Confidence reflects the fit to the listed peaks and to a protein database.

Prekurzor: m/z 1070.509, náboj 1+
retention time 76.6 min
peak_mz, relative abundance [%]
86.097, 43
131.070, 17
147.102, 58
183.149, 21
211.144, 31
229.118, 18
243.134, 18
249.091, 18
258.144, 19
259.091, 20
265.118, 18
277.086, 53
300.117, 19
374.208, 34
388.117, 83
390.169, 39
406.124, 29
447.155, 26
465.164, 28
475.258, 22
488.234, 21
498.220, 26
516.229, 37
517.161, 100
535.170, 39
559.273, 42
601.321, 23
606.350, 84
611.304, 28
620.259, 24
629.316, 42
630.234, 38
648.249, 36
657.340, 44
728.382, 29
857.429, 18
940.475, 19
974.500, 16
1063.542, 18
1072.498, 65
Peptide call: SETM(ox)PLYTL
ID confidence: uncertain
Neutral mass: 1069.502 Da
What each peak is: 86.097 = immonium L/I, 447.155 = b4-H2O, 465.164 = b4, 498.220 = b5-CH4SO, 606.350 = y5, 611.304 = b6-CH4SO

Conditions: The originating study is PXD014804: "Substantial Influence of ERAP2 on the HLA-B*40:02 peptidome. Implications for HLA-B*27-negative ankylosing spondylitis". The sample under study is from Homo sapiens. Experimental condition: strain: HMy2.C1R transfected with HLA-B*40:02; material: B lymphoblastoid cells; extract: HLA class I-bound peptides (W6/32 immunoaffinity, acid elution). The peptides under study were measured in the absence of a protease digestion step. Run on Q Exactive, fragmented with HCD.